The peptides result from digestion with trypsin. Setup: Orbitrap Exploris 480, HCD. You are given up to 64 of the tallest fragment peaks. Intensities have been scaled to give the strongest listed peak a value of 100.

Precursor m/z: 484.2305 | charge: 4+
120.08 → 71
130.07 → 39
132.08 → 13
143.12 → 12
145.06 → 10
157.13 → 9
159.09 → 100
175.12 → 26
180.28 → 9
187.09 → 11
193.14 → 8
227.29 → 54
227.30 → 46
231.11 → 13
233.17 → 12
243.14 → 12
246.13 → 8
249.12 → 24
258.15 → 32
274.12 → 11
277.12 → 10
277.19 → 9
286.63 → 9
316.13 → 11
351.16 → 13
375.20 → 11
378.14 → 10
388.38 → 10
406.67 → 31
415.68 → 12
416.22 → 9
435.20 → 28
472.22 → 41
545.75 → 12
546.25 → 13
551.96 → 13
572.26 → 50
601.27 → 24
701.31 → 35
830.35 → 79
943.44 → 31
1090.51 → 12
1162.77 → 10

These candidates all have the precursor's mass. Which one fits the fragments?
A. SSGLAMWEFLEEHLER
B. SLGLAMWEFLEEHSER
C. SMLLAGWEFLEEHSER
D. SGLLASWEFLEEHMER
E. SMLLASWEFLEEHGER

D
The b and y ions that match come to 2 for A, 2 for B, 1 for C, 14 for D and 2 for E.

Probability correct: 90%
Peak annotations: 120.08 (immonium F), 145.06 (b2), 159.09 (immonium W), 175.12 (y1), 243.14 (int(LE)), 246.13 (int(SW-CO)), 249.12 (int(EF-CO)), 258.15 (b3), 274.12 (int(SW)), 277.12 (int(EF)), 286.63 (y4^2), 316.13 (int(WE)), 351.16 (y5^2), 406.67 (y6-H2O^2), 415.68 (y6^2), 435.20 (y3), 472.22 (y7^2), 545.75 (y8^2), 546.25 (y8^2+i), 572.26 (y4), 601.27 (y9-H2O^2), 701.31 (y5), 830.35 (y6), 943.44 (y7), 1090.51 (y8)